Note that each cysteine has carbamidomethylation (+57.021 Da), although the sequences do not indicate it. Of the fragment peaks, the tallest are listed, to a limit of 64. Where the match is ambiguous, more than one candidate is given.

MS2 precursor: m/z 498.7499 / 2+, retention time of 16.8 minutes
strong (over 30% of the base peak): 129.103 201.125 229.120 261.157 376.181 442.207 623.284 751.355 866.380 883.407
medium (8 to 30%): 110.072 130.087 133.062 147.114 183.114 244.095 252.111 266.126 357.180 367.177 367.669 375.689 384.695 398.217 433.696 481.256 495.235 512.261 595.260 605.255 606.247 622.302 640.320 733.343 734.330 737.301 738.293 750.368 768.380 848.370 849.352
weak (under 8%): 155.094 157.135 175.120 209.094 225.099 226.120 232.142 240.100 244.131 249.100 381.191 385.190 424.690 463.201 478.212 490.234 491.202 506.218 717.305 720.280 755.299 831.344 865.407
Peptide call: IDQQNHNK
Estimated probability: 99%
Close rivals: none close
Monoisotopic mass: 995.4785 Da
Intensity explained: 63%
Backbone bonds with an ion: 7 of 7
Specificity: one end was not made by the enzyme
Order not shown by the fragments: none
Annotated peaks: y_7 at 883.407, y_6-17 at 751.355, y_7-17 at 866.380, y_7(2+) at 442.207, y_6-17(2+) at 376.181, a_2 at 201.125, y_2 at 261.157, y_1-18 at 129.103, b_2 at 229.120, y_3 at 398.217, y_5 at 640.320, y_4 at 512.261, y_6 at 768.380, immonium H at 110.072, y_1 at 147.114, internal-NH at 252.111, y_4-17 at 495.235, internal-DQ at 244.095, y_1-17 at 130.087, y_7-17(2+) at 433.696, y_6(2+) at 384.695, b_3 at 357.180, precursor-17(2+) at 490.234, y_3-17 at 381.191, y_2-17 at 244.131

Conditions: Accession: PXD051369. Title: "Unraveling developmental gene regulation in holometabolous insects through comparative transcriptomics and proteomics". Material from Bombyx mori was analysed. Experimental condition: material: whole animal; time: egg, freshly laid (white); stage: egg. The enzyme used for digestion was trypsin. Measured on Orbitrap Exploris 480 (HCD).